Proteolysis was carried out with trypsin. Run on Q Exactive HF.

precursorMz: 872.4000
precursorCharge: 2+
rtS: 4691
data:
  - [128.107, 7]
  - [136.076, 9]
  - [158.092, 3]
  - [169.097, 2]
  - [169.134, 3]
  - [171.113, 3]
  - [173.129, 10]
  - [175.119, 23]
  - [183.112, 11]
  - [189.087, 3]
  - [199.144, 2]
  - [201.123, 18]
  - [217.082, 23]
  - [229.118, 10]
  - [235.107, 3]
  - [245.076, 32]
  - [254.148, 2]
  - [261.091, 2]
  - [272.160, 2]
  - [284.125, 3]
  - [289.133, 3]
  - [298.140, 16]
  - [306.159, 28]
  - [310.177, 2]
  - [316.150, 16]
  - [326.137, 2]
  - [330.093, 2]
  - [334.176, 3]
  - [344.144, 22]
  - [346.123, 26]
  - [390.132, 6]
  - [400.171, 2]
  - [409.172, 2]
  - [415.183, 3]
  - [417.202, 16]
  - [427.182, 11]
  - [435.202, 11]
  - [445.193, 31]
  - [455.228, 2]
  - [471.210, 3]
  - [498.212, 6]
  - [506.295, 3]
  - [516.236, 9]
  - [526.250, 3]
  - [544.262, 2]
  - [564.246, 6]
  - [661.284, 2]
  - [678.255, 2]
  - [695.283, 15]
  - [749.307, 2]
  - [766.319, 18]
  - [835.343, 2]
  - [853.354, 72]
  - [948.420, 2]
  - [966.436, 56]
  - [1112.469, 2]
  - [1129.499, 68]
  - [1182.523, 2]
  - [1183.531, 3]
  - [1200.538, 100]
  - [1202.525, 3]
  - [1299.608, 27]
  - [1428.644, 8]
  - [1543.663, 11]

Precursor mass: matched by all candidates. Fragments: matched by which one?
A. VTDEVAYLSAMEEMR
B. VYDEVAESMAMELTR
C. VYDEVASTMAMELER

A - VTDEVAYLSAMEEMR.

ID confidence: 0.99
Matched peaks: 136.076 [imm. Y] | 158.092 [y1-NH3] | 171.113 [internal VA] | 173.129 [a2] | 175.119 [y1] | 183.112 [b2-H2O] | 189.087 [internal TD-CO] | 201.123 [b2] | 217.082 [internal TD] | 229.118 [internal EV] | 235.107 [internal AY] | 245.076 [internal DE] | 254.148 [internal LSA-H2O] | 261.091 [internal ME] | 272.160 [internal LSA] | 289.133 [y2-NH3] | 298.140 [b3-H2O] | 306.159 [y2] | 316.150 [b3] | 326.137 [internal DEV-H2O] | 334.176 [internal VAY] | 344.144 [internal DEV] | 346.123 [internal TDE] | 390.132 [internal MEE] | 415.183 [internal DEVA] | 427.182 [y7 2+] | 435.202 [y3] | 445.193 [b4] | 526.250 [b5-H2O] | 544.262 [b5] | 564.246 [y4] | 678.255 [y5-NH3] | 695.283 [y5] | 766.319 [y6] | 835.343 [y7-H2O] | 853.354 [y7] | 948.420 [y8-H2O] | 966.436 [y8] | 1112.469 [y9-NH3] | 1129.499 [y9] | 1182.523 [y10-H2O] | 1183.531 [y10-H2O isotope] | 1200.538 [y10] | 1299.608 [y11] | 1428.644 [y12] | 1543.663 [y13]